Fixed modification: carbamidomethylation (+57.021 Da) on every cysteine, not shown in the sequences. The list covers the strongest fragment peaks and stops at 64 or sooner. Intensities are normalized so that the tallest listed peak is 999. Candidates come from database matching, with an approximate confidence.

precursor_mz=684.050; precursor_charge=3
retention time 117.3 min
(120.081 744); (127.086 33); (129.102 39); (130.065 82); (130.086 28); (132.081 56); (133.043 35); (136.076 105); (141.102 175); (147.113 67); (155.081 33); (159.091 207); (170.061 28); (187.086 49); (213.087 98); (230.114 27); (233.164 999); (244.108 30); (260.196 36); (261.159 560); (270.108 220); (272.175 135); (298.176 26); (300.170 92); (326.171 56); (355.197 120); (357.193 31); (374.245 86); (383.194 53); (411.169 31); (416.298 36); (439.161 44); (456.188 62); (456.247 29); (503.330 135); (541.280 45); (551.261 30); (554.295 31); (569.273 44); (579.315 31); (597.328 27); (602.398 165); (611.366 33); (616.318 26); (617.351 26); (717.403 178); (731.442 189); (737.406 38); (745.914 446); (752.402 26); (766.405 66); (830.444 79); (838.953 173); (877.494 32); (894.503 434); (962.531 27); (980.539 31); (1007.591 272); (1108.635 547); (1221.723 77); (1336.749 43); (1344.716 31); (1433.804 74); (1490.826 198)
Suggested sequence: FILWGPDITLYEVSRIK
Probability correct: 0.99
Could also be: none close
Molecular formula: C99H152N22O25; Monoisotopic mass: 2049.1299 Da; Protein: GATOR complex protein MIOS isoform X1 (LOC113501837, A0A7E5WET2); Taxon: Trichoplusia ni
Ions assigned:
233.164 → a2
120.081 → imm F
261.159 → b2
1108.635 → y9
745.914 → y13²⁺
894.503 → y7
1007.591 → y8
270.108 → GPD internal
159.091 → imm W
1490.826 → y13
731.442 → y6
717.403 → y12²⁺
838.953 → y14²⁺
602.398 → y5
272.175 → LW-CO internal
503.330 → y4
136.076 → imm Y
213.087 → PD internal
300.170 → LW internal
374.245 → b3
830.444 → y14-NH3²⁺
1221.723 → y10
1433.804 → y12
147.113 → y1
456.188 → WGPD internal
326.171 → PDI internal
383.194 → GPDI internal
1336.749 → y11
129.102 → y1-H2O
737.406 → y13-NH3²⁺
416.298 → y3
260.196 → y2
611.366 → y10²⁺
127.086 → GP-CO internal
155.081 → GP internal
357.193 → LWG internal
244.108 → WG internal
130.086 → y1-NH3
617.351 → b5

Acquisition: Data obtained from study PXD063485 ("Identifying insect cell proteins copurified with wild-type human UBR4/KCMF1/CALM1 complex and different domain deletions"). Derived from Trichoplusia ni. The sample: strain: High Five cells; material: purified recombinant human UBR4/KCMF1/CALM1 complex with copurified insect proteins; extract: HisTrap affinity and size-exclusion purification. Peptides were produced with trypsin as the protease. The instrument in this experiment was Orbitrap Exploris 480; ions were fragmented by HCD.